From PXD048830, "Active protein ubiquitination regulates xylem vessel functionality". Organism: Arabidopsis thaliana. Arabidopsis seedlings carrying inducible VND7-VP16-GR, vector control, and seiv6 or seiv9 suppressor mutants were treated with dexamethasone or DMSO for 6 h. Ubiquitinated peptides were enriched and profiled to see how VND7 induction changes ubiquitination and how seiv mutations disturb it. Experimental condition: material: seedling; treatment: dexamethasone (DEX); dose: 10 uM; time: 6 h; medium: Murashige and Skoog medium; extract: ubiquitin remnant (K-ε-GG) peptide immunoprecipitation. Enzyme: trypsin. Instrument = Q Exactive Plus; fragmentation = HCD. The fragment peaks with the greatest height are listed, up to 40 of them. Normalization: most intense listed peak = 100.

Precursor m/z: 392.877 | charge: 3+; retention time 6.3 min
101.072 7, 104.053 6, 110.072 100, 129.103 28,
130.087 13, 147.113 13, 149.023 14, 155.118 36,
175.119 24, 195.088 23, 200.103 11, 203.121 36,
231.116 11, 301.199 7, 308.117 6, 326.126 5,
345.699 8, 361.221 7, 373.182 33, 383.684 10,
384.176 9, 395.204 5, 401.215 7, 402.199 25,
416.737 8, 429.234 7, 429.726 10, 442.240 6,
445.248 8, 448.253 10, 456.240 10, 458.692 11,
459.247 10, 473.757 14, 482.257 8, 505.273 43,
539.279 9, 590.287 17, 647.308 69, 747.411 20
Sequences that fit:
  VMAQK(+114.04)GSSVR (prob. 0.99)
Modifications: a diglycine remnant of ubiquitin on K5 | Backbone bonds with an ion: 7 of 9 | Order not fixed by the main ion series: A3-Q4, S8-V9
Explained peaks: 101.072 = immonium Q; 104.053 = immonium M; 175.119 = y1; 203.121 = a2; 231.116 = b2; 361.221 = y3; 429.234 = y7-H2O++; 429.726 = y7-NH3++; 442.240 = int. AQK(+114.04); 448.253 = y4; 473.757 = y8++; 505.273 = y5; 539.279 = y9++; 747.411 = y6